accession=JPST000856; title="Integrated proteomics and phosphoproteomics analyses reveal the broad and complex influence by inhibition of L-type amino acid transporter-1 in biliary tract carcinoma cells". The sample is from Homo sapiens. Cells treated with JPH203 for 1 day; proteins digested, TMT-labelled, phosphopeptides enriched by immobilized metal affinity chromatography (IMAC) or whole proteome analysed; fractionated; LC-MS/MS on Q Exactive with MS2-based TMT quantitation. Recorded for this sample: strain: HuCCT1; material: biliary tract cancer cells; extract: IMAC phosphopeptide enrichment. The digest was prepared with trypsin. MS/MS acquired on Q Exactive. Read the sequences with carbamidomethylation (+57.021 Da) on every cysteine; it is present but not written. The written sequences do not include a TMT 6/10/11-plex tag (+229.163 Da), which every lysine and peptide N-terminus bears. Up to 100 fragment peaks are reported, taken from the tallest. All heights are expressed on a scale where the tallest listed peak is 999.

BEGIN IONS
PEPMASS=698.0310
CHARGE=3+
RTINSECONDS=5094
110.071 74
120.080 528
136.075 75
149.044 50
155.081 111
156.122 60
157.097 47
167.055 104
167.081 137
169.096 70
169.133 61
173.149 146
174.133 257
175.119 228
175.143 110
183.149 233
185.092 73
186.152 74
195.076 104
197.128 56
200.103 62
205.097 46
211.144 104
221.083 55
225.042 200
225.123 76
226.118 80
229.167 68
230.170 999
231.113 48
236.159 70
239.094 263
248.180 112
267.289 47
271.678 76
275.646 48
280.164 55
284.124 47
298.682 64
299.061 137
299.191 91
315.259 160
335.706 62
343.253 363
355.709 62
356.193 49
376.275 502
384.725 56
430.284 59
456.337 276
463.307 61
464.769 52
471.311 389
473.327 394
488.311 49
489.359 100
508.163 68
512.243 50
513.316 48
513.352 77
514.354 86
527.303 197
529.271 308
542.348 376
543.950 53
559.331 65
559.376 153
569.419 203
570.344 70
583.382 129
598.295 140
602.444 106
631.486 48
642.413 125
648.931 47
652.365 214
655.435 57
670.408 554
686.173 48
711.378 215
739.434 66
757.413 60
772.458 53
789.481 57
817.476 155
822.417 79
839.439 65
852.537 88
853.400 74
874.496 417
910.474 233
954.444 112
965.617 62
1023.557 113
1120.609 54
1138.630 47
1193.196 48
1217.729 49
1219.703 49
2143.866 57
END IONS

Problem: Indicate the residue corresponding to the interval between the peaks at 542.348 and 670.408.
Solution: Gap 128.060: glutamine (Q), residue mass 128.059.

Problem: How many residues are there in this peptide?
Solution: 16 residues.

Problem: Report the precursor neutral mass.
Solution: A neutral mass of 2091.071 Da follows from (m/z − 1.00728) × 3.

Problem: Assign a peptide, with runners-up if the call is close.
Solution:
1. IQAQFGPLAQLS[+79.9663]PQER (99%)

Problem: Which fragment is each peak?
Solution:
230.170: intact tag
670.408: b4
120.080: immonium F
874.496: b6
471.311: b2
542.348: b3
343.253: b1
529.271: y4
910.474: y8-H3PO4
175.119: y1
711.378: y6-H3PO4
315.259: a1
817.476: b5
598.295: y5-H3PO4
642.413: a4
1023.557: y9-H3PO4
514.354: a3
839.439: y7-H3PO4
789.481: a5
1120.609: y10-H3PO4
512.243: y4-NH3
356.193: y6-H3PO4++

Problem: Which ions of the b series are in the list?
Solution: b1, b2, b3, b4, b5 and b6.

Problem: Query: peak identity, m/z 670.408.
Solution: That's b4 at m/z 670.408, in other words the first 4 residues (IQAQ), charge 1+.

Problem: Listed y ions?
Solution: y1 and y4.

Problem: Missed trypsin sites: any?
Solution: Count: 0.